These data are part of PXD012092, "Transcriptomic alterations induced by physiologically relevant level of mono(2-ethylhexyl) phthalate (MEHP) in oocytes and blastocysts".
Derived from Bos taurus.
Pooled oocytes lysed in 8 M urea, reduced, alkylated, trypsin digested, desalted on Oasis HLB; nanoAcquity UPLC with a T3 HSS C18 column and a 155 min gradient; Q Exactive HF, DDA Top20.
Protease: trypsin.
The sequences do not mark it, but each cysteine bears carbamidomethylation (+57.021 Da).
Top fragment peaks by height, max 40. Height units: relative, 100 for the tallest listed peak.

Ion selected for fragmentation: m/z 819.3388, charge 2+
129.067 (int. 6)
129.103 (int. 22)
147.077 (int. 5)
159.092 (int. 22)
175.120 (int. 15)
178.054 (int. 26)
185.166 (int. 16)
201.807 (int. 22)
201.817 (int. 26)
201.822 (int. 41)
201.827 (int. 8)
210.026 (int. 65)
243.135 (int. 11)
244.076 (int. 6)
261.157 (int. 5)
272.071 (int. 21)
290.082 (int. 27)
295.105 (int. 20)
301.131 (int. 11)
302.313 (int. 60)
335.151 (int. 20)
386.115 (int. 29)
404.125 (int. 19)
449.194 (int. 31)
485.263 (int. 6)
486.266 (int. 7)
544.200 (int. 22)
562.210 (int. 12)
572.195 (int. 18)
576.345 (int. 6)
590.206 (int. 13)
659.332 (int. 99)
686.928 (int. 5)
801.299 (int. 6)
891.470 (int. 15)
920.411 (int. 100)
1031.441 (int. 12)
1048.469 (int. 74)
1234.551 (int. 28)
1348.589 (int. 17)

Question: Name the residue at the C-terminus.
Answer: Arginine [R].

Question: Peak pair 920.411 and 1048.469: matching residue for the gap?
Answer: The difference is 128.058, which corresponds to glutamine (Q), residue mass 128.059.

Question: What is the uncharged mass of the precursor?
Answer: Mass (neutral) 1636.663 Da, computed as (m/z − 1.00728) × 2.

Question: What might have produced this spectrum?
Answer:
#1 ECNWQTCPINCR [99%]

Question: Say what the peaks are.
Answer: 159.092 immonium W, 175.120 y1, 272.071 b2-H2O, 290.082 b2, 301.131 internal NW, 335.151 y2, 386.115 b3-H2O, 404.125 b3, 449.194 y3, 562.210 a4, 572.195 b4-H2O, 590.206 b4, 659.332 y5, 801.299 b6-H2O, 920.411 y7, 1031.441 y8-NH3, 1048.469 y8, 1234.551 y9, 1348.589 y10

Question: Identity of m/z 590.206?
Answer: m/z 590.206 represents b4, namely the first 4 residues (ECNW), charge 1+.